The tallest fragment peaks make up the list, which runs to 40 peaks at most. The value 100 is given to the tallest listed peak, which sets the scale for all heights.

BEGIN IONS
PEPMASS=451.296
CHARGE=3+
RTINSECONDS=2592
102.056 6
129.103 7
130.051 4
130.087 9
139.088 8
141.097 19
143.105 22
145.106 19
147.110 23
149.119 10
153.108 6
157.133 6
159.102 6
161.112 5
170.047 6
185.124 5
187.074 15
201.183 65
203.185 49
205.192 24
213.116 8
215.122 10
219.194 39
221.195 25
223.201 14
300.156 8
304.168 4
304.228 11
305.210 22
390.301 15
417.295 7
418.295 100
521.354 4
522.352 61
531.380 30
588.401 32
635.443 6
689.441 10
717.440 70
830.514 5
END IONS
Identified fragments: 522.352 is y(2) +AK(+304.21) | 635.443 is y(3) +L | 418.295 is b(1) +(+304.21)-L | 531.380 is b(2) +I | 588.401 is b(3) +G | 717.440 is b(4) +E | 830.514 is b(5) +L | 390.301 is a(1) | 300.156 is int. IGE | 102.056 is imm E | 305.210 is whole tag
Sequence: (+304.21)-LIGELAK(+304.21)
Probability: 95%
PTMs: an iTRAQ 8-plex tag on the N-terminus and an iTRAQ 8-plex tag on K7; Molecular formula: C48[13C]14H110N14[15N]2O16; Calculated mass: 1350.8696 Da; Protein's organism: Homo sapiens; Precursor neutral mass: 1350.866 Da; Residues whose order the peaks leave open: A6-K7

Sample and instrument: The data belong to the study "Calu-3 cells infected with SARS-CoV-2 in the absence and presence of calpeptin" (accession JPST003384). organism=Homo sapiens. The sample: strain: Calu-3; material: cells. The peptides come from proteins digested with trypsin. The measurements were made on TripleTOF 5600.